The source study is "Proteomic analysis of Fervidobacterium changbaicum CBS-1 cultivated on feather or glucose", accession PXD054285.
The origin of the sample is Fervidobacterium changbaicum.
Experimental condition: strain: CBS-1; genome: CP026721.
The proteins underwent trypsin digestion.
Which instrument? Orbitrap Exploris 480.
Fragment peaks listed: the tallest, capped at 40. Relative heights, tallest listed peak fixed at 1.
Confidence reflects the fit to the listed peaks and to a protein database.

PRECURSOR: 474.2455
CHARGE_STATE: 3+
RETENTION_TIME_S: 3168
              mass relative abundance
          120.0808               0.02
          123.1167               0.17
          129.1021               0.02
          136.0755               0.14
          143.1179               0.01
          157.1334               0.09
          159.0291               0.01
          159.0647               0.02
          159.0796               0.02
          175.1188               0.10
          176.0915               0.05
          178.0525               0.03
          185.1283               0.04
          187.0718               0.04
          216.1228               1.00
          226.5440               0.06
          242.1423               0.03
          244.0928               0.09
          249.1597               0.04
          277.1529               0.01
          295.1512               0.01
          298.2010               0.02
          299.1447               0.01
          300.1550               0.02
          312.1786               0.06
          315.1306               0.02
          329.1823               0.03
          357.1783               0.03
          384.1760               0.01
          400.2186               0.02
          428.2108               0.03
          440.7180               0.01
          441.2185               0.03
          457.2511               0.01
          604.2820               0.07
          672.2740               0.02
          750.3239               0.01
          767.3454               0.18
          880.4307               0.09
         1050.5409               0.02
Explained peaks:
136.0755 immonium Y
157.1334 a2
175.1188 y1
185.1283 b2
244.0928 internal DAG
295.1512 y2-17
300.1550 b3
312.1786 y2
315.1306 internal ADAG
357.1783 internal DAGL
384.1760 y5^2+
400.2186 a5
428.2108 b5
440.7180 y6^2+
441.2185 y3
604.2820 y4
750.3239 y5-17
767.3454 y5
880.4307 y6
1050.5409 y8
ID: LADAGLIYYEHR (0.99)
Mods: none
Molecular formula: C65H97N17O19
Monoisotopic mass: 1419.7147 Da
Matched intensity: 39%
Cleavages seen: 10 of 11
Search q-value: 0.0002
Protein: Manganese transport regulator (CBS1_00900, A0ABX5QPP2)